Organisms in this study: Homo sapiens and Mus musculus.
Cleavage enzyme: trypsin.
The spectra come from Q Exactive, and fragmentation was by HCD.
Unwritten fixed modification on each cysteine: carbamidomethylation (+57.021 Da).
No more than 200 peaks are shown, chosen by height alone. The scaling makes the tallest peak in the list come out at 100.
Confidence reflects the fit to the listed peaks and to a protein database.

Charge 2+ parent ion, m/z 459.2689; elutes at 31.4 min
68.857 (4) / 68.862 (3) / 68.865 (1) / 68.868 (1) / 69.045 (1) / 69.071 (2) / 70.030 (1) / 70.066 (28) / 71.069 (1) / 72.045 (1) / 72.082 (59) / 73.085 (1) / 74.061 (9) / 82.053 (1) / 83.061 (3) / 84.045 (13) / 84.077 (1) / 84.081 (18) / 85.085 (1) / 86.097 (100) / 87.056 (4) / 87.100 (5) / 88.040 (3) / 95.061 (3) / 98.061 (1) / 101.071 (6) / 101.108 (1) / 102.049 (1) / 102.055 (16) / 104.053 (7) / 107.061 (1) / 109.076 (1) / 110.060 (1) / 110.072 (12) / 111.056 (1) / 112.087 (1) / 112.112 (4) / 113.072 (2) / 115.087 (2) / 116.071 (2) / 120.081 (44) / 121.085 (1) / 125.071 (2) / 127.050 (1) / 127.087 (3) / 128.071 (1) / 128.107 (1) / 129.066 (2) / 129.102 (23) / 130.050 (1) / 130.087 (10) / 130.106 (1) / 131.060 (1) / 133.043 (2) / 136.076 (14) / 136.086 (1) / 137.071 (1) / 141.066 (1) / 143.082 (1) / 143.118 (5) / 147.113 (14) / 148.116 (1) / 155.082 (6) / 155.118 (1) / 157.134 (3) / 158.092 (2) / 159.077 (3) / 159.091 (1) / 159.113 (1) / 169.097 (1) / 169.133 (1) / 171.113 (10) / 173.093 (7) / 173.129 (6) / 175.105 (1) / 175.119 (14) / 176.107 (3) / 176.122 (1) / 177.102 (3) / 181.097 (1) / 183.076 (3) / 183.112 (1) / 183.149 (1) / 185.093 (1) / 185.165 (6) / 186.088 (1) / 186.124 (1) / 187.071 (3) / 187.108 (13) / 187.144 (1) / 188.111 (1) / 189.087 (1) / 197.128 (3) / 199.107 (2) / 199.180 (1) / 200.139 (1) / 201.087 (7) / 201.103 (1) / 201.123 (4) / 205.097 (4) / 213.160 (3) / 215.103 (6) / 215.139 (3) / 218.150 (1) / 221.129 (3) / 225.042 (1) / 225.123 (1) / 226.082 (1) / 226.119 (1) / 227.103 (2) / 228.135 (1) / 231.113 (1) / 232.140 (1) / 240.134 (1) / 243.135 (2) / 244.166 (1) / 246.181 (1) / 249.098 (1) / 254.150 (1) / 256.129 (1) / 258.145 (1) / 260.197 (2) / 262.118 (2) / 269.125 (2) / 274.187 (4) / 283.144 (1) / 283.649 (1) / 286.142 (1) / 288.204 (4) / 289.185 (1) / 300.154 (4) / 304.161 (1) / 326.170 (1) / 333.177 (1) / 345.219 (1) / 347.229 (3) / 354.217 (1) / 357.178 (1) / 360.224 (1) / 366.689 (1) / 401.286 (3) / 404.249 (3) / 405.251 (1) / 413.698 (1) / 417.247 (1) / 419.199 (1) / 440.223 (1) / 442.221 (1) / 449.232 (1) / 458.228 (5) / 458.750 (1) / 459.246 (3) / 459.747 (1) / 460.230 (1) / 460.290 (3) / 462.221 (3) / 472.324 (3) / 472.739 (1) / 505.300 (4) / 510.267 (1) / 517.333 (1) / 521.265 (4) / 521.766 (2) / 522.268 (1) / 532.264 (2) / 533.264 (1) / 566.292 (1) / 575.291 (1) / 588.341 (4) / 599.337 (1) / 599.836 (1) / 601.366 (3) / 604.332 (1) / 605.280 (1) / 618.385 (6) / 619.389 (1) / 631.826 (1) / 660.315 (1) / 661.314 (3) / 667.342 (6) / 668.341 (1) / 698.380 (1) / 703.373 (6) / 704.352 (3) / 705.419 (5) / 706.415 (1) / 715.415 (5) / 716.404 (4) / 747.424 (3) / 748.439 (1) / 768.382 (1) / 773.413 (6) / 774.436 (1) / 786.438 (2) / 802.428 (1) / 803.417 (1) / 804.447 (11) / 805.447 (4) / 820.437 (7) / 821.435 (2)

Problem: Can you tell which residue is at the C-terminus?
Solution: Lysine (K)

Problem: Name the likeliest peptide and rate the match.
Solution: LGELTGTVK
How sure: very high
Close rivals: none close

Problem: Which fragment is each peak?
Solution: immonium L/I (86.10); immonium V (72.08); y1-H2O (129.10); immonium K-NH3 (84.08); immonium E (102.06); y1 (147.11); immonium E-H2O (84.05); y8 (804.45); y1-NH3 (130.09); b2 (171.11); immonium T (74.06); y6 (618.39); a2 (143.12); immonium L/I iso1 (87.10); y8 iso1 (805.45); y5 (505.30); b3 (300.15); y4 (404.25); y3 (347.23); y7 (747.42); y8-H2O (786.44); int(GTV-H2O) (240.13); y2 (246.18); y6 iso1 (619.39); int(GTV) (258.15); y1-H2O iso1 (130.11); y1 iso1 (148.12); immonium V iso1 (73.09); y4 iso1 (405.25); immonium K (101.11); immonium K-NH3 iso1 (85.09)

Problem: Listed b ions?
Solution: b2 and b3.

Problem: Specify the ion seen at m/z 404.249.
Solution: The ion y4 gives the peak at m/z 404.249; it corresponds to the last 4 residues (GTVK), charge 1+.